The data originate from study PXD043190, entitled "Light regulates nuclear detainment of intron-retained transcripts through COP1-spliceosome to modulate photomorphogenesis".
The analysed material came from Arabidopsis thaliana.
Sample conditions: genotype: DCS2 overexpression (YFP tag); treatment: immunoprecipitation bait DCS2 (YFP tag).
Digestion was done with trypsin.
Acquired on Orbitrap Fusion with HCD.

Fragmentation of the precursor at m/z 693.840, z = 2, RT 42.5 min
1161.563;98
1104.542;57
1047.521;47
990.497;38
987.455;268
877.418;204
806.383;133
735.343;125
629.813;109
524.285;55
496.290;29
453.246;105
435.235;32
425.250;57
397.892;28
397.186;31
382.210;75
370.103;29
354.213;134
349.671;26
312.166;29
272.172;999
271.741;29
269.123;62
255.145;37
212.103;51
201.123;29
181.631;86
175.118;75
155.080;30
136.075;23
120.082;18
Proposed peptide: GAPGGGLAAGYQDPR - 99%
PTMs: none | Elemental formula: C59H91N19O20 | Calculated monoisotopic mass: 1385.6688 Da | Share of listed intensity explained: 73% | Cleavages seen: 10 of 14 | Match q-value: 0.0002 | Observed mass: 1385.665 Da | Cleavage: one end was not made by the enzyme | Order not fixed by the main ion series: G1-A2, G10-D13
Ion assignments: 272.172: y2; 877.418: y8; 806.383: y7; 735.343: y6; 629.813: y13++; 453.246: int(PGGGLA); 1161.563: y12; 382.210: int(PGGGL); 175.118: y1; 269.123: int(PGGG); 1104.542: y11; 212.103: int(PGG); 1047.521: y10; 990.497: y9; 255.145: y2-NH3; 397.186: b6; 155.080: int(PG); 136.075: imm. Y